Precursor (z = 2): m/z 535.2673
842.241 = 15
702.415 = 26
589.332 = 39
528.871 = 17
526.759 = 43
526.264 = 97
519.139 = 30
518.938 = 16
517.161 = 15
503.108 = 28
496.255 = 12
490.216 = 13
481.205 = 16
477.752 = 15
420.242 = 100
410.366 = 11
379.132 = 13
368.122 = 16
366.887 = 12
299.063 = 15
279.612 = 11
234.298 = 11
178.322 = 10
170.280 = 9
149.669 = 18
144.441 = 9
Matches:
1. DDHLTNQVK (0.99)
Modified residues: none
Chemical formula: C44H72N14O17
Calculated mass: 1068.5200 Da
Cleavages seen: 4 of 8
Measured neutral mass: 1068.520 Da
Residues whose order the peaks leave open: T5-K9
Ion assignments: 420.242 is y7++, 526.264 is p-H2O++, 526.759 is p-NH3++, 589.332 is y5, 702.415 is y6, 368.122 is b3, 481.205 is b4, 477.752 is y8++

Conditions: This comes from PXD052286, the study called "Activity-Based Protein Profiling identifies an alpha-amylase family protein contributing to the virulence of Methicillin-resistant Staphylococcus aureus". Source species: Staphylococcus aureus. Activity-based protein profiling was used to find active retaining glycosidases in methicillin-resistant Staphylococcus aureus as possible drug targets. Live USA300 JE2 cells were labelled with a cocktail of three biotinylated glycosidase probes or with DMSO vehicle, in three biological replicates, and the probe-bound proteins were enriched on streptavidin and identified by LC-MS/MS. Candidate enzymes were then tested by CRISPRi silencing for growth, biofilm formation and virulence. Live cells labelled with biotinylated probes (2 µM) or DMSO, lysed in RIPA, streptavidin enrichment, on-bead trypsin digestion, C18 cleanup; nanoLC C18 60 min gradient, Orbitrap Exploris 480 DDA Top20; Proteome Discoverer 2.5. Sample details: strain: USA300 JE2; material: cells; medium: tryptic soy agar with 100 mM MgCl2; time: 24 h growth; extract: streptavidin enrichment of probe-labelled proteins. Peptides were produced with trypsin as the protease. Fragmented using CID.